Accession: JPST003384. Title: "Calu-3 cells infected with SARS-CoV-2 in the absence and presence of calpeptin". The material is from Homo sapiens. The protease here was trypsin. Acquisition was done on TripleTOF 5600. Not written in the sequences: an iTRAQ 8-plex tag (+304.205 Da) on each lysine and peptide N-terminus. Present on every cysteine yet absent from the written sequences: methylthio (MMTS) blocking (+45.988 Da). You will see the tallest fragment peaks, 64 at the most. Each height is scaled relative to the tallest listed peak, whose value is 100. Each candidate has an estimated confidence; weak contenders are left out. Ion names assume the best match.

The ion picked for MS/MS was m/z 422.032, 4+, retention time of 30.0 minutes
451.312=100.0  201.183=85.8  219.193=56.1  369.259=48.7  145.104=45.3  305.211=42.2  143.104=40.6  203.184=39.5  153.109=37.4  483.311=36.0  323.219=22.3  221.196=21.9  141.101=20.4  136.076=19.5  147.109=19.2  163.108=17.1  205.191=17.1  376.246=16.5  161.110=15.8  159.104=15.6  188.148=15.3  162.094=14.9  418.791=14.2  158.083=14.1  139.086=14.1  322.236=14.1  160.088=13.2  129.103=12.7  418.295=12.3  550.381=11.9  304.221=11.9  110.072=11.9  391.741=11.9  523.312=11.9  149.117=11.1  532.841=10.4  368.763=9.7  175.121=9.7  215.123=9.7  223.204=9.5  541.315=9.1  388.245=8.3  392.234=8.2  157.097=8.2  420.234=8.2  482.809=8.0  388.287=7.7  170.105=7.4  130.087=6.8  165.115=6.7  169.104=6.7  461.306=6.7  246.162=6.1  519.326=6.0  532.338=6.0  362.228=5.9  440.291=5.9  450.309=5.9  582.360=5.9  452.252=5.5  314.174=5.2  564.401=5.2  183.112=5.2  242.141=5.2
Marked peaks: {"y1": 451.312, "y2": 550.381, "b1++": 369.259, "b2++": 418.791, "b3++": 483.311, "b4++": 532.841, "cleaved tag": 305.211}
Interpretation: KVEVAVK
ID confidence: 99%
Modified residues: only the fixed ones
Theoretical neutral mass: 1684.1015 Da
Explained intensity: 23%
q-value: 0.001
Protein match: Acetoacetyl-CoA synthetase (AACS, Q86V21)
Order not fixed by the main ion series: none